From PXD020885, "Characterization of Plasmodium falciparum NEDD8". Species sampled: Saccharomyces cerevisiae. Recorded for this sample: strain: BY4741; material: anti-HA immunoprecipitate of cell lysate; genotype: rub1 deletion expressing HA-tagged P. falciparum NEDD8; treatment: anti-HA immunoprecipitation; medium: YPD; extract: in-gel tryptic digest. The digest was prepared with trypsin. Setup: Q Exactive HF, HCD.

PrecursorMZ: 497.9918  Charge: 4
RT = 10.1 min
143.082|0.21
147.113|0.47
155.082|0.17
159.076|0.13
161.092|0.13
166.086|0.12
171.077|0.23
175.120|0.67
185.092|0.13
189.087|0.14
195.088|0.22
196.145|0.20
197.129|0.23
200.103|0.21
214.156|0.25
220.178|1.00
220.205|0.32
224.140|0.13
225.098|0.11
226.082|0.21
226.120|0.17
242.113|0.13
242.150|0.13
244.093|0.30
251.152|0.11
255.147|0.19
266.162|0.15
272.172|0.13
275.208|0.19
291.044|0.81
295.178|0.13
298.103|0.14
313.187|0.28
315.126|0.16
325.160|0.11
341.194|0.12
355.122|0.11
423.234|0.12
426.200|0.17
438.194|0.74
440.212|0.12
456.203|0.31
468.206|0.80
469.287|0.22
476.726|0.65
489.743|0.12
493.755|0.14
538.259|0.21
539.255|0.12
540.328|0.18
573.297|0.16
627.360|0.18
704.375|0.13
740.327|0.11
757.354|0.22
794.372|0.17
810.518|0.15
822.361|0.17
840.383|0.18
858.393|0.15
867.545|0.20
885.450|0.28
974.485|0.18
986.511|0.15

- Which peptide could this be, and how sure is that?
  QLAQDQMSTTGSNSAGHKK
Conf.: 99%

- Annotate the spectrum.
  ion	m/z
y1	147.11
a2	214.16
b2-H2O	224.14
b2	242.15
y2	275.21
b3-H2O	295.18
b3	313.19
b4-H2O	423.23
y4	469.29
y10 2+	493.76
b5-H2O	538.26
b5-NH3	539.26
y5	540.33
y6	627.36
y9	885.45
y10	986.51

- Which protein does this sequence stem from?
  Clustered mitochondria protein 1 (CLU1, Q03690), residues 1211 to 1229.

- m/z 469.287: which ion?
  m/z 469.287: y4, the last 4 residues (GHKK), charge 1+.

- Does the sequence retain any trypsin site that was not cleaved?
  1 (after K18).

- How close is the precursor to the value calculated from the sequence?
  Calculation gives m/z 497.9918, hence an error of 0.0 ppm.